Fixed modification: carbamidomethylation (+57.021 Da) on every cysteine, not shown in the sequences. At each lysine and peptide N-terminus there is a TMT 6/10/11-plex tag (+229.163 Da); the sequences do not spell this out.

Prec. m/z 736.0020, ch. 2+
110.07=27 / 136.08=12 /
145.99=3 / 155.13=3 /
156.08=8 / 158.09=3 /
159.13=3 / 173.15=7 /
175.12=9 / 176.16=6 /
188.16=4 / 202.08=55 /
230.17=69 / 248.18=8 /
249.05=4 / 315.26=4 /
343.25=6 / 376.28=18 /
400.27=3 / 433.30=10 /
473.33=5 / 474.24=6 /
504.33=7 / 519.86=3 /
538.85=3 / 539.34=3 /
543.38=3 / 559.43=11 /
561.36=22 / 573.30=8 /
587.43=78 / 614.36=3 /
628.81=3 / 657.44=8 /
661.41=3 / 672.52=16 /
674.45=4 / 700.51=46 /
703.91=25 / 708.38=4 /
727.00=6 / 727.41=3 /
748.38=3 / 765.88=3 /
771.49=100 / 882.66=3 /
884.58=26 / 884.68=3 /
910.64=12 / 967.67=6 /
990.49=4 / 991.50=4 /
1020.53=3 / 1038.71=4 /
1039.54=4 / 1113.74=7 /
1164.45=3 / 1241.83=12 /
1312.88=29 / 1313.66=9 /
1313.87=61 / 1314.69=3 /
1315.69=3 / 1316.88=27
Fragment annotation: {"376.28": "y_1 +K", "433.30": "y_2 +G", "504.33": "y_3 +A", "561.36": "y_4 +G", "771.49": "y_6 +PI", "884.58": "y_7 +I", "587.43": "b_1 +K", "700.51": "b_2 +I", "910.64": "b_4 +PI", "967.67": "b_5 +G", "1038.71": "b_6 +A", "519.86": "b_6++", "559.43": "a_1", "672.52": "a_2", "882.66": "a_4", "727.00": "precursor-H2O++", "230.17": "tag ion"}
Shortlist:
1. KIPIGAGK - very strong, 99%
Modifications: only the fixed ones
Molecular formula: C60[13C]12H126N13[15N]3O15
Precursor mass error: -0.5 ppm
Bonds covered: 6 of 7
Protein: Competence protein ComL (EU348_01655, A0A411DHS9)
Precursor neutral mass: 1469.989 Da
Residues whose order the peaks leave open: P3-I4

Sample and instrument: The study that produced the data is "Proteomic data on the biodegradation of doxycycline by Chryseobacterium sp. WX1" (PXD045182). The sample was taken from Chryseobacterium sp. P567. The sample: strain: WX1; material: cells; time: 24 h; medium: doxycycline degradation medium. The proteins were cleaved with trypsin. Spectra were recorded on Orbitrap Exploris 480 using HCD fragmentation.